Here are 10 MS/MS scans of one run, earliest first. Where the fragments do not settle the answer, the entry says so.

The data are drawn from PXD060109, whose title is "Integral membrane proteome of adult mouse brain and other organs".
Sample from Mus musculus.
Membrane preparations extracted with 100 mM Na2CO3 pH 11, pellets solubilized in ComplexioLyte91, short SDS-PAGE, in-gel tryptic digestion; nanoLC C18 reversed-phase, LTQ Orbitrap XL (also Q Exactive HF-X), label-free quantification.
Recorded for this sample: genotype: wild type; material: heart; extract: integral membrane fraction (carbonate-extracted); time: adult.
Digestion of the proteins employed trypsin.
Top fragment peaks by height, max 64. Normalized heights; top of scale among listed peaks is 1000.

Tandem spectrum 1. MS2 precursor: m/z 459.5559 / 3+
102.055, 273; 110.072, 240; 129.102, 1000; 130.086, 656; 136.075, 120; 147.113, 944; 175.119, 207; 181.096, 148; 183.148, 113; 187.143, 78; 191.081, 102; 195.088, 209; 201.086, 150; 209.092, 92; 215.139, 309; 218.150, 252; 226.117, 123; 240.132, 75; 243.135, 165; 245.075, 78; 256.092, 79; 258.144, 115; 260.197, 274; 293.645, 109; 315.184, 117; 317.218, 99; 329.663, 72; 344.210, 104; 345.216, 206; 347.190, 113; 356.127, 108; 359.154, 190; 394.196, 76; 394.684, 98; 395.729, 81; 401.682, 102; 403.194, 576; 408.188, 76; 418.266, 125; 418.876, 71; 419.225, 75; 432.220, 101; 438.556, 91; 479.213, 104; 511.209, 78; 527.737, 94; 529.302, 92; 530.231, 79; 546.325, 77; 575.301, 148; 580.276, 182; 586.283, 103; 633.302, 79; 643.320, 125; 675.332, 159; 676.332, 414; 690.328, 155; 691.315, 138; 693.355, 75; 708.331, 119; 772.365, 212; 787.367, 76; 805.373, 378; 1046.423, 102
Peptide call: [Formyl]-AKKDDTDDEIAK
ID confidence: more likely than not
Alternatives: AKK[Formyl]DDTDDEIAK (less likely); AK[Formyl]KDDTDDEIAK (less likely)
Peaks accounted for under the best match:
102.055, 273 (imm. E); 110.072, 240 (?); 129.102, 1000 (y1-H2O); 130.086, 656 (y1-NH3); 136.075, 120 (?); 147.113, 944 (y1); 175.119, 207 (?); 181.096, 148 (?); 183.148, 113 (?); 187.143, 78 (?); 191.081, 102 (?); 195.088, 209 (?); 201.086, 150 (?); 209.092, 92 (?); 215.139, 309 (?); 218.150, 252 (y2); 226.117, 123 (?); 240.132, 75 (?); 243.135, 165 (?); 245.075, 78 (?); 256.092, 79 (?); 258.144, 115 (?); 260.197, 274 (?); 293.645, 109 (b5(2+)); 315.184, 117 (?); 317.218, 99 (?); 329.663, 72 (?); 344.210, 104 (?); 345.216, 206 (?); 347.190, 113 (?); 356.127, 108 (?); 359.154, 190 (KDD internal); 394.196, 76 (?); 394.684, 98 (?); 395.729, 81 (?); 401.682, 102 (b7(2+)); 403.194, 576 (?); 408.188, 76 (?); 418.266, 125 (?); 418.876, 71 (?); 419.225, 75 (?); 432.220, 101 (?); 438.556, 91 (?); 479.213, 104 (?); 511.209, 78 (?); 527.737, 94 (?); 529.302, 92 (?); 530.231, 79 (?); 546.325, 77 (?); 575.301, 148 (y5); 580.276, 182 (?); 586.283, 103 (b5); 633.302, 79 (?); 643.320, 125 (?); 675.332, 159 (?); 676.332, 414 (?); 690.328, 155 (y6); 691.315, 138 (?); 693.355, 75 (?); 708.331, 119 (?); 772.365, 212 (?); 787.367, 76 (?); 805.373, 378 (?); 1046.423, 102 (b9)

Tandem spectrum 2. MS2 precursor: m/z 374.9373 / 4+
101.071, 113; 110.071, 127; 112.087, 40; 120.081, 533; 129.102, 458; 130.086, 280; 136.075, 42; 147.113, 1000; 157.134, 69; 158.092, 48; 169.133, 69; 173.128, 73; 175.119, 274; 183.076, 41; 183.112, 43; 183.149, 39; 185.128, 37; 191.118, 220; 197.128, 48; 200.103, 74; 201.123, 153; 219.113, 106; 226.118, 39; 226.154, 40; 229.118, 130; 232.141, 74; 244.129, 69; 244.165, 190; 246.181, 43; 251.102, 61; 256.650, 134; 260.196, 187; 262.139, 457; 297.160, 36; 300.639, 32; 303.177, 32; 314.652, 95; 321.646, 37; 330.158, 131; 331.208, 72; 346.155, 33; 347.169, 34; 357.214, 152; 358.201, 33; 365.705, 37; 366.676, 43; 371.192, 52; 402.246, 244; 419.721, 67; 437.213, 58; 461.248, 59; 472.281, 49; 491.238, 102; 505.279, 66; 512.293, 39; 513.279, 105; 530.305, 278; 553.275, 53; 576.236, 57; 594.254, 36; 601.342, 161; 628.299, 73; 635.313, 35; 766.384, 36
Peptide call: AKDDQTPLHC[Propionamide]AAR
ID confidence: about even
Alternatives: none
Peaks accounted for:
101.071, 113 (imm. Q); 110.071, 127 (imm. H); 112.087, 40 (imm. R-NH3); 120.081, 533 (?); 129.102, 458 (?); 130.086, 280 (?); 136.075, 42 (?); 147.113, 1000 (?); 157.134, 69 (?); 158.092, 48 (y1-NH3); 169.133, 69 (?); 173.128, 73 (?); 175.119, 274 (y1); 183.076, 41 (?); 183.112, 43 (b2-NH3); 183.149, 39 (?); 185.128, 37 (?); 191.118, 220 (?); 197.128, 48 (?); 200.103, 74 (?); 201.123, 153 (?); 219.113, 106 (?); 226.118, 39 (?); 226.154, 40 (?); 229.118, 130 (?); 232.141, 74 (?); 244.129, 69 (?); 244.165, 190 (?); 246.181, 43 (?); 251.102, 61 (?); 256.650, 134 (?); 260.196, 187 (?); 262.139, 457 (?); 297.160, 36 (b3-H2O); 300.639, 32 (?); 303.177, 32 (?); 314.652, 95 (y5(2+)); 321.646, 37 (b6-NH3(2+)); 330.158, 131 (b6(2+)); 331.208, 72 (?); 346.155, 33 (?); 347.169, 34 (?); 357.214, 152 (?); 358.201, 33 (?); 365.705, 37 (?); 366.676, 43 (?); 371.192, 52 (y6(2+)); 402.246, 244 (?); 419.721, 67 (y7(2+)); 437.213, 58 (?); 461.248, 59 (y8-H2O(2+)); 472.281, 49 (?); 491.238, 102 (y4); 505.279, 66 (?); 512.293, 39 (?); 513.279, 105 (?); 530.305, 278 (?); 553.275, 53 (?); 576.236, 57 (?); 594.254, 36 (?); 601.342, 161 (?); 628.299, 73 (y5); 635.313, 35 (?); 766.384, 36 (?)

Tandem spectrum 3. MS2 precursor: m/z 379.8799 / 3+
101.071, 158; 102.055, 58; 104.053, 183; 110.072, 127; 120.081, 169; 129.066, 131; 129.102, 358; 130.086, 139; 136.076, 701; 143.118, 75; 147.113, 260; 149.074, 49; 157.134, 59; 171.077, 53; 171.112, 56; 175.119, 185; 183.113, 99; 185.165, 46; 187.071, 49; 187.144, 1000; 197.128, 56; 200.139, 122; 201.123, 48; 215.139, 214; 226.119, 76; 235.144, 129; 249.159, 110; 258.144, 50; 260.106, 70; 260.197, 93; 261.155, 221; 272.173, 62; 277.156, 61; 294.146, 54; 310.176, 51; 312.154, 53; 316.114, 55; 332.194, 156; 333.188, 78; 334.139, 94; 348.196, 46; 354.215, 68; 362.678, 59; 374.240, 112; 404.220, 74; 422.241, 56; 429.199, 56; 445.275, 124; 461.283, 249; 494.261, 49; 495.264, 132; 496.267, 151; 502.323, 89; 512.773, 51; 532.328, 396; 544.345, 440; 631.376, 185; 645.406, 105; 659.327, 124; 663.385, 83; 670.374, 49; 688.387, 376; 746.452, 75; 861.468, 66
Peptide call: IYS[Formyl]TLAGTRK
ID confidence: highly likely
Alternatives: none
PTMs: formylation on S3 | Mass error: -1.0 ppm | Share of listed intensity explained: 32% | Order not shown by the fragments: G7-R9
Peaks accounted for:
101.071, 158 (?); 102.055, 58 (?); 104.053, 183 (?); 110.072, 127 (?); 120.081, 169 (?); 129.066, 131 (?); 129.102, 358 (y1-H2O); 130.086, 139 (y1-NH3); 136.076, 701 (imm. Y); 143.118, 75 (?); 147.113, 260 (y1); 149.074, 49 (?); 157.134, 59 (?); 171.077, 53 (?); 171.112, 56 (?); 175.119, 185 (?); 183.113, 99 (?); 185.165, 46 (?); 187.071, 49 (?); 187.144, 1000 (?); 197.128, 56 (?); 200.139, 122 (?); 201.123, 48 (?); 215.139, 214 (?); 226.119, 76 (?); 235.144, 129 (?); 249.159, 110 (a2); 258.144, 50 (?); 260.106, 70 (?); 260.197, 93 (?); 261.155, 221 (?); 272.173, 62 (?); 277.156, 61 (b2); 294.146, 54 (?); 310.176, 51 (?); 312.154, 53 (?); 316.114, 55 (?); 332.194, 156 (?); 333.188, 78 (?); 334.139, 94 (?); 348.196, 46 (?); 354.215, 68 (?); 362.678, 59 (?); 374.240, 112 (?); 404.220, 74 (?); 422.241, 56 (y8-H2O(2+)); 429.199, 56 (?); 445.275, 124 (?); 461.283, 249 (y4); 494.261, 49 (?); 495.264, 132 (?); 496.267, 151 (b9(2+)); 502.323, 89 (?); 512.773, 51 (y9(2+)); 532.328, 396 (y5); 544.345, 440 (?); 631.376, 185 (?); 645.406, 105 (y6); 659.327, 124 (b6-H2O); 663.385, 83 (?); 670.374, 49 (?); 688.387, 376 (?); 746.452, 75 (y7); 861.468, 66 (y8)

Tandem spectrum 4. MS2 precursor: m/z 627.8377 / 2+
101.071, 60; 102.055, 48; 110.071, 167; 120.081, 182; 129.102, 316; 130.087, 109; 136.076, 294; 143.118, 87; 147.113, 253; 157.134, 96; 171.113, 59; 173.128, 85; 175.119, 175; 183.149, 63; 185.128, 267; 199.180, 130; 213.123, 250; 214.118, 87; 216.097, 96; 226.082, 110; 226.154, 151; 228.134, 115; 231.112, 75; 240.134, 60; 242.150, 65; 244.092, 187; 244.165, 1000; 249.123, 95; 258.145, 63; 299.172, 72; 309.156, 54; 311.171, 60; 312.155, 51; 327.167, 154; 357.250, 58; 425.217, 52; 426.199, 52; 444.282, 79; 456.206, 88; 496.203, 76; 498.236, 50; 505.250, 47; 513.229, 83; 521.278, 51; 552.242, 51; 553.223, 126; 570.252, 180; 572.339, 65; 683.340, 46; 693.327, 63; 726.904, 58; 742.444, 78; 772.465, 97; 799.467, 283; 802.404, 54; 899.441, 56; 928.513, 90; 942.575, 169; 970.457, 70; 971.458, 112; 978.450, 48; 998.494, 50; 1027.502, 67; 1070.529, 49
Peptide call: [Formyl]-ALNEGGLQSIPK
ID confidence: highly likely
Alternatives: none
PTMs: formylation on the N-terminus | Mass error: -0.6 ppm | Share of listed intensity explained: 63% | Order not shown by the fragments: A1-L2
Peaks accounted for:
101.071, 60 (imm. Q); 102.055, 48 (imm. E); 110.071, 167 (?); 120.081, 182 (?); 129.102, 316 (y1-H2O); 130.087, 109 (y1-NH3); 136.076, 294 (?); 143.118, 87 (GL-CO internal); 147.113, 253 (y1); 157.134, 96 (?); 171.113, 59 (GL internal); 173.128, 85 (?); 175.119, 175 (?); 183.149, 63 (?); 185.128, 267 (a2); 199.180, 130 (?); 213.123, 250 (b2); 214.118, 87 (?); 216.097, 96 (QS internal); 226.082, 110 (NE-H2O internal); 226.154, 151 (y2-H2O); 228.134, 115 (LN internal); 231.112, 75 (?); 240.134, 60 (?); 242.150, 65 (LQ internal); 244.092, 187 (NE internal); 244.165, 1000 (y2); 249.123, 95 (?); 258.145, 63 (?); 299.172, 72 (a3); 309.156, 54 (b3-H2O); 311.171, 60 (?); 312.155, 51 (?); 327.167, 154 (b3); 357.250, 58 (y3); 425.217, 52 (?); 426.199, 52 (?); 444.282, 79 (y4); 456.206, 88 (b4); 496.203, 76 (b5-NH3); 498.236, 50 (?); 505.250, 47 (?); 513.229, 83 (b5); 521.278, 51 (?); 552.242, 51 (b6-H2O); 553.223, 126 (b6-NH3); 570.252, 180 (b6); 572.339, 65 (y5); 683.340, 46 (b7); 693.327, 63 (?); 726.904, 58 (?); 742.444, 78 (y7); 772.465, 97 (?); 799.467, 283 (y8); 802.404, 54 (?); 899.441, 56 (?); 928.513, 90 (y9); 942.575, 169 (?); 970.457, 70 (?); 971.458, 112 (?); 978.450, 48 (?); 998.494, 50 (?); 1027.502, 67 (?); 1070.529, 49 (?)

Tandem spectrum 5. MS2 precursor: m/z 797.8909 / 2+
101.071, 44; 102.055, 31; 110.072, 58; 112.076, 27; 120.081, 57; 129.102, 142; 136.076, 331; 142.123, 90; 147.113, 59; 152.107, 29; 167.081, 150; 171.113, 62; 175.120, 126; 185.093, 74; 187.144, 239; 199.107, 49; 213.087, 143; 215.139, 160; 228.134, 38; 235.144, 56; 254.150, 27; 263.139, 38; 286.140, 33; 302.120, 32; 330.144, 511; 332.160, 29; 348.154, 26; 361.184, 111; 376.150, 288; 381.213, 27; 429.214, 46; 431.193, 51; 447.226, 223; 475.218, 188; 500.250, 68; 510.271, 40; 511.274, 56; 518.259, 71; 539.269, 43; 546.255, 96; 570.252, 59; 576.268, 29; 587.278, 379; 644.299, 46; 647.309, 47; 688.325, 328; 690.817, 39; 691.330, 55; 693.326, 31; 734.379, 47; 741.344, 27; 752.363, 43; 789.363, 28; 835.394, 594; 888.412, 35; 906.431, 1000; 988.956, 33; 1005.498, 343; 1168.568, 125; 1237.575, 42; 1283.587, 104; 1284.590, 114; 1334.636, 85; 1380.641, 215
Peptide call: ITPS[Formyl]YVAFTPEGER
ID confidence: highly likely
Alternatives: none
PTMs: formylation on S4 | Mass error: -0.2 ppm | Share of listed intensity explained: 70% | Order not shown by the fragments: P10-E11, G12-E13
Peaks accounted for:
101.071, 44 (?); 102.055, 31 (imm. E); 110.072, 58 (?); 112.076, 27 (?); 120.081, 57 (imm. F); 129.102, 142 (?); 136.076, 331 (imm. Y); 142.123, 90 (?); 147.113, 59 (?); 152.107, 29 (?); 167.081, 150 (?); 171.113, 62 (VA internal); 175.120, 126 (y1); 185.093, 74 (PS[Formyl]-CO internal); 187.144, 239 (a2); 199.107, 49 (TP internal); 213.087, 143 (PS[Formyl] internal); 215.139, 160 (b2); 228.134, 38 (?); 235.144, 56 (YV-CO internal); 254.150, 27 (?); 263.139, 38 (YV internal); 286.140, 33 (?); 302.120, 32 (?); 330.144, 511 (?); 332.160, 29 (?); 348.154, 26 (?); 361.184, 111 (y3); 376.150, 288 (PS[Formyl]Y internal); 381.213, 27 (?); 429.214, 46 (?); 431.193, 51 (?); 447.226, 223 (?); 475.218, 188 (PS[Formyl]YV internal); 500.250, 68 (?); 510.271, 40 (?); 511.274, 56 (?); 518.259, 71 (?); 539.269, 43 (?); 546.255, 96 (PS[Formyl]YVA internal); 570.252, 59 (y5-NH3); 576.268, 29 (y10-NH3(2+)); 587.278, 379 (y5); 644.299, 46 (?); 647.309, 47 (?); 688.325, 328 (y6); 690.817, 39 (y12(2+)); 691.330, 55 (?); 693.326, 31 (PS[Formyl]YVAF internal); 734.379, 47 (?); 741.344, 27 (y13(2+)); 752.363, 43 (?); 789.363, 28 (?); 835.394, 594 (y7); 888.412, 35 (y8-H2O); 906.431, 1000 (y8); 988.956, 33 (?); 1005.498, 343 (y9); 1168.568, 125 (y10); 1237.575, 42 (?); 1283.587, 104 (y11); 1284.590, 114 (y11 iso1); 1334.636, 85 (?); 1380.641, 215 (y12)

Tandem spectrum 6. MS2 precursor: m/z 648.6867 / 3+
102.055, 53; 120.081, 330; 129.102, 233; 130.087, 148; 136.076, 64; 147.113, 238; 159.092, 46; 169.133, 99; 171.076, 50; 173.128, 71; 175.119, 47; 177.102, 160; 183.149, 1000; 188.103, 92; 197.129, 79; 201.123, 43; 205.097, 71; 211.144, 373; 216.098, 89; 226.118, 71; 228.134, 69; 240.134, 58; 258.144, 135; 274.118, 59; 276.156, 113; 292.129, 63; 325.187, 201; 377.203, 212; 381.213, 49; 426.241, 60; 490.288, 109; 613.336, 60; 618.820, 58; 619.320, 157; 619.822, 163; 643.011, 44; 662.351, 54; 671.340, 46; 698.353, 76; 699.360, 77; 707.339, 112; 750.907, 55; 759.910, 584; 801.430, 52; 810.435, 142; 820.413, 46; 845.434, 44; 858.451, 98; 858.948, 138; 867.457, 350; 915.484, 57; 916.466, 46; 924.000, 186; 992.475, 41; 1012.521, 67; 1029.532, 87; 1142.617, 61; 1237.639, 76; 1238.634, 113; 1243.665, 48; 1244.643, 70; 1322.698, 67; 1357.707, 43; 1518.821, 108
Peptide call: PLNTPVTEDRFAILTEK
ID confidence: almost certain
Alternatives: none
PTMs: none | Mass error: +1.0 ppm | Share of listed intensity explained: 71% | Order not shown by the fragments: P5-V6, T7-A12
Peaks accounted for:
102.055, 53 (imm. E); 120.081, 330 (imm. F); 129.102, 233 (y1-H2O); 130.087, 148 (y1-NH3); 136.076, 64 (?); 147.113, 238 (y1); 159.092, 46 (?); 169.133, 99 (PV-CO internal); 171.076, 50 (?); 173.128, 71 (VT-CO internal); 175.119, 47 (?); 177.102, 160 (?); 183.149, 1000 (a2); 188.103, 92 (NT-CO internal); 197.129, 79 (PV internal); 201.123, 43 (VT internal); 205.097, 71 (?); 211.144, 373 (b2); 216.098, 89 (NT internal); 226.118, 71 (?); 228.134, 69 (LN internal); 240.134, 58 (?); 258.144, 135 (y2-H2O); 274.118, 59 (?); 276.156, 113 (y2); 292.129, 63 (?); 325.187, 201 (b3); 377.203, 212 (y3); 381.213, 49 (?); 426.241, 60 (?); 490.288, 109 (y4); 613.336, 60 (?); 618.820, 58 (?); 619.320, 157 (?); 619.822, 163 (?); 643.011, 44 (p-NH3(3+)); 662.351, 54 (?); 671.340, 46 (b12(2+)); 698.353, 76 (?); 699.360, 77 (?); 707.339, 112 (?); 750.907, 55 (y13-H2O(2+)); 759.910, 584 (y13(2+)); 801.430, 52 (y14-H2O(2+)); 810.435, 142 (y14(2+)); 820.413, 46 (?); 845.434, 44 (?); 858.451, 98 (y15-H2O(2+)); 858.948, 138 (y15-NH3(2+)); 867.457, 350 (y15(2+)); 915.484, 57 (y16-NH3(2+)); 916.466, 46 (?); 924.000, 186 (y16(2+)); 992.475, 41 (?); 1012.521, 67 (?); 1029.532, 87 (?); 1142.617, 61 (?); 1237.639, 76 (?); 1238.634, 113 (?); 1243.665, 48 (?); 1244.643, 70 (?); 1322.698, 67 (y11); 1357.707, 43 (?); 1518.821, 108 (y13)

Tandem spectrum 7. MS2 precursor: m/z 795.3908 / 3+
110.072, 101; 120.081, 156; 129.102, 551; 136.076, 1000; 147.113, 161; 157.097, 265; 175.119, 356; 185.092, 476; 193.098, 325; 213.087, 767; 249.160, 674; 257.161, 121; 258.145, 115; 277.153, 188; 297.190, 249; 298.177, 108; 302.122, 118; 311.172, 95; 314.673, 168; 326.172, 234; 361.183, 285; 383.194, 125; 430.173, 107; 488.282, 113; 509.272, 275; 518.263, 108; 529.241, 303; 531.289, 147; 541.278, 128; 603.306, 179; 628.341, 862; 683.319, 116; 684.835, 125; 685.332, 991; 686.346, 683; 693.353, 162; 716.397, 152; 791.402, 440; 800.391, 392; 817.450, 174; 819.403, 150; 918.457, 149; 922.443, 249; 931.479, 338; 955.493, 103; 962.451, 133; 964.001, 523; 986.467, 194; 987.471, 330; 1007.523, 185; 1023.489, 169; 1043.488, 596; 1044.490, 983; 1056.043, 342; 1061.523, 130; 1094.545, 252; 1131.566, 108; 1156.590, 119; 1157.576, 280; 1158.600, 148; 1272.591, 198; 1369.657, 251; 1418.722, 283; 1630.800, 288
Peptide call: KDLYANNVLS[Formyl]GGTTMYPGIADR
ID confidence: less likely
Alternatives: KDLYANNVLSGGT[Formyl]TMYPGIADR (less likely)
Peaks accounted for under the best match:
110.072, 101 (?); 120.081, 156 (?); 129.102, 551 (?); 136.076, 1000 (imm. Y); 147.113, 161 (?); 157.097, 265 (?); 175.119, 356 (y1); 185.092, 476 (?); 193.098, 325 (?); 213.087, 767 (?); 249.160, 674 (?); 257.161, 121 (?); 258.145, 115 (?); 277.153, 188 (?); 297.190, 249 (?); 298.177, 108 (?); 302.122, 118 (?); 311.172, 95 (?); 314.673, 168 (y6(2+)); 326.172, 234 (?); 361.183, 285 (y3); 383.194, 125 (?); 430.173, 107 (?); 488.282, 113 (?); 509.272, 275 (?); 518.263, 108 (?); 529.241, 303 (?); 531.289, 147 (y5); 541.278, 128 (?); 603.306, 179 (?); 628.341, 862 (y6); 683.319, 116 (?); 684.835, 125 (?); 685.332, 991 (?); 686.346, 683 (?); 693.353, 162 (?); 716.397, 152 (?); 791.402, 440 (y7); 800.391, 392 (?); 817.450, 174 (?); 819.403, 150 (b7); 918.457, 149 (b8); 922.443, 249 (y8); 931.479, 338 (?); 955.493, 103 (?); 962.451, 133 (?); 964.001, 523 (?); 986.467, 194 (?); 987.471, 330 (?); 1007.523, 185 (?); 1023.489, 169 (y9); 1043.488, 596 (?); 1044.490, 983 (?); 1056.043, 342 (?); 1061.523, 130 (?); 1094.545, 252 (?); 1131.566, 108 (?); 1156.590, 119 (?); 1157.576, 280 (?); 1158.600, 148 (?); 1272.591, 198 (?); 1369.657, 251 (?); 1418.722, 283 (?); 1630.800, 288 (?)

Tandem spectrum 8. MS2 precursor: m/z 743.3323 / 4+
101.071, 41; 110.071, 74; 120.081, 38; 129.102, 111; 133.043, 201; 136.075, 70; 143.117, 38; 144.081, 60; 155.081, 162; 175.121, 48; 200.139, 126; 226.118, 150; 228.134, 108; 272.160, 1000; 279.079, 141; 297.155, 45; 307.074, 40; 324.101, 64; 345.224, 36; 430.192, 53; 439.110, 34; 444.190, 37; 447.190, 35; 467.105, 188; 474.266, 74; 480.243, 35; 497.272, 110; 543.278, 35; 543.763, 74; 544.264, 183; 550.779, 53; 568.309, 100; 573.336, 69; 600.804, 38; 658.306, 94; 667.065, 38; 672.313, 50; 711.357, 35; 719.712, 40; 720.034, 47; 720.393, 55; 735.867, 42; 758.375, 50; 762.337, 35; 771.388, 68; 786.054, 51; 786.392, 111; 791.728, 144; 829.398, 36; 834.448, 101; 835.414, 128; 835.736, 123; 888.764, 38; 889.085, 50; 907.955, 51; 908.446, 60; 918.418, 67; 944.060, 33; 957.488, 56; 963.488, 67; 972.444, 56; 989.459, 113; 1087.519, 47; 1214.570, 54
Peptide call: unidentified

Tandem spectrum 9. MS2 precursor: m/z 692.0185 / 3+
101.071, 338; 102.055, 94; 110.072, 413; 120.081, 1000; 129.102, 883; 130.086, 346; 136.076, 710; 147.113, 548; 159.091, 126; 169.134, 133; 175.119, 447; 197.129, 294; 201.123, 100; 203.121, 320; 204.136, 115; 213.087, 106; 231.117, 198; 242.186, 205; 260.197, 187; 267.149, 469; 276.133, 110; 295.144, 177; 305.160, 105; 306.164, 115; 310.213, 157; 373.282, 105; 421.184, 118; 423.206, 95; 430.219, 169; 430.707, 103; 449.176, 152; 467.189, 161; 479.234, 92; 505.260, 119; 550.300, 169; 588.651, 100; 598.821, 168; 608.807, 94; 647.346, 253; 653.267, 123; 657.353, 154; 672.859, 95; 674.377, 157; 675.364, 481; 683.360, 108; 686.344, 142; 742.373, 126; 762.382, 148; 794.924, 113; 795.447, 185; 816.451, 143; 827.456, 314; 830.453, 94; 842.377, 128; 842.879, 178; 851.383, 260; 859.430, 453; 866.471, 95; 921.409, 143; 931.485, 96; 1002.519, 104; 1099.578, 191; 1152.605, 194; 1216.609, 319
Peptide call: unknown

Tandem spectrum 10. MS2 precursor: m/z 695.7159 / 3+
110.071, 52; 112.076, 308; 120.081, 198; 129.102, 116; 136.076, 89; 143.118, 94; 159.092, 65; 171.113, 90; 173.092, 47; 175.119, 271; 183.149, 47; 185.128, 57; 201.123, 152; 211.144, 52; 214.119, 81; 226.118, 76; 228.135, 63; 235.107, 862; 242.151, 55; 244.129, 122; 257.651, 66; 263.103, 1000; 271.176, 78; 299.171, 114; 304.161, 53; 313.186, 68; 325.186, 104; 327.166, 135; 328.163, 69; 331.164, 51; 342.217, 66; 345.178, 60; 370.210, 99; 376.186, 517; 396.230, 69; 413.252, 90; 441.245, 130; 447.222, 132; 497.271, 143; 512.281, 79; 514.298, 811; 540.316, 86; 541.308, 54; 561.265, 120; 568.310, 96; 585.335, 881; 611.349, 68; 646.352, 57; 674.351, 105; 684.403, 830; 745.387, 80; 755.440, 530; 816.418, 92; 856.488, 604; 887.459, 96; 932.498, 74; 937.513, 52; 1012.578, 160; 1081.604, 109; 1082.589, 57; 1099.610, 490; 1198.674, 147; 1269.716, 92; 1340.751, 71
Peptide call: DFLAGGIAAAVSK[Formyl]TAVAPIER
ID confidence: highly likely
Alternatives: none
PTMs: formylation on K13 | Mass error: -0.4 ppm | Share of listed intensity explained: 84% | Order not shown by the fragments: D1-F2, P18-I19
Peaks accounted for:
110.071, 52 (?); 112.076, 308 (?); 120.081, 198 (imm. F); 129.102, 116 (?); 136.076, 89 (?); 143.118, 94 (GI-CO internal); 159.092, 65 (?); 171.113, 90 (GI internal); 173.092, 47 (TA internal); 175.119, 271 (y1); 183.149, 47 (PI-CO internal); 185.128, 57 (LA internal); 201.123, 152 (?); 211.144, 52 (PI internal); 214.119, 81 (AAA internal); 226.118, 76 (SK[Formyl]-H2O internal); 228.135, 63 (GGI internal); 235.107, 862 (a2); 242.151, 55 (LAG internal); 244.129, 122 (SK[Formyl] internal); 257.651, 66 (y4(2+)); 263.103, 1000 (b2); 271.176, 78 (?); 299.171, 114 (LAGG internal); 304.161, 53 (y2); 313.186, 68 (GIAA internal); 325.186, 104 (?); 327.166, 135 (SK[Formyl]T-H2O internal); 328.163, 69 (?); 331.164, 51 (?); 342.217, 66 (?); 345.178, 60 (SK[Formyl]T internal); 370.210, 99 (?); 376.186, 517 (b3); 396.230, 69 (?); 413.252, 90 (?); 441.245, 130 (?); 447.222, 132 (b4); 497.271, 143 (y4-NH3); 512.281, 79 (?); 514.298, 811 (y4); 540.316, 86 (?); 541.308, 54 (y10-H2O(2+)); 561.265, 120 (b6); 568.310, 96 (y5-NH3); 585.335, 881 (y5); 611.349, 68 (?); 646.352, 57 (a7); 674.351, 105 (b7); 684.403, 830 (y6); 745.387, 80 (b8); 755.440, 530 (y7); 816.418, 92 (b9); 856.488, 604 (y8); 887.459, 96 (b10); 932.498, 74 (?); 937.513, 52 (?); 1012.578, 160 (y9); 1081.604, 109 (y10-H2O); 1082.589, 57 (y10-NH3); 1099.610, 490 (y10); 1198.674, 147 (y11); 1269.716, 92 (y12); 1340.751, 71 (y13)